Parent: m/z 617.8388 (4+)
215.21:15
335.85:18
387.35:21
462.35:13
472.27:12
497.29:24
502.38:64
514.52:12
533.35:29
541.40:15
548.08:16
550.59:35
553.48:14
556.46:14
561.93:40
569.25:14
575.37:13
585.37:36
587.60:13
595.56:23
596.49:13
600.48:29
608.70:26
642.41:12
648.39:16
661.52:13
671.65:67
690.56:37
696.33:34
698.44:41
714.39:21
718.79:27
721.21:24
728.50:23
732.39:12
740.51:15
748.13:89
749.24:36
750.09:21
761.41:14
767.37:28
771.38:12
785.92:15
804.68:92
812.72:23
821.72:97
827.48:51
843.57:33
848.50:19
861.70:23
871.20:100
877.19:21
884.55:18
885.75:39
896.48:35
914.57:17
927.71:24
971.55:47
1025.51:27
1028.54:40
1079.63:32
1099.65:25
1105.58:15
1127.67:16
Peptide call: LGREELEGSGVLEKQDIIDVLR, probability 99%
Mods: none
Molecular formula: C106H182N30O37
Calculated mass: 2467.3282 Da
Error: -0.9 ppm
Bonds covered: 12 of 21
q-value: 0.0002
Fragment ions:
y3 387.35
y4 502.38
y9++ 550.59
b5 585.37
y11++ 671.65
b6 698.44
y12++ 721.21
y6 728.50
b14-H2O++ or y13-H2O++ 740.51
b15-H2O++ 804.68
y15++ 821.72
b7 827.48
y7 843.57
b16++ 871.20
y16-H2O++ 877.19
b8 884.55
b17++ 927.71
b9 or y8 971.55
b10 1028.54
y9 1099.65
b11 1127.67

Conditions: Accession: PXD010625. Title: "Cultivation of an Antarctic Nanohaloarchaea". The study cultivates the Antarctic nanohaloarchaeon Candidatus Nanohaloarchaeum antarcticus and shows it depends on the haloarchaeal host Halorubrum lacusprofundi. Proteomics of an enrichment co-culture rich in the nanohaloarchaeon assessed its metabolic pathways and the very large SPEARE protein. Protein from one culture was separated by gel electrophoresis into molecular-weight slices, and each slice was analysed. The sample: run type: fraction series; organism: Candidatus Nanohaloarchaeum antarcticus with Halorubrum lacusprofundi (enrichment co-culture); material: cells (whole cell protein extract); extract: SDS-PAGE gel slice, in-gel trypsin digest; fraction: gel slice 95-175 kDa. Enzyme used for proteolysis: trypsin. The instrument in this experiment was Orbitrap Fusion Lumos. MS2 resolution: low (0.5 m/z tolerance).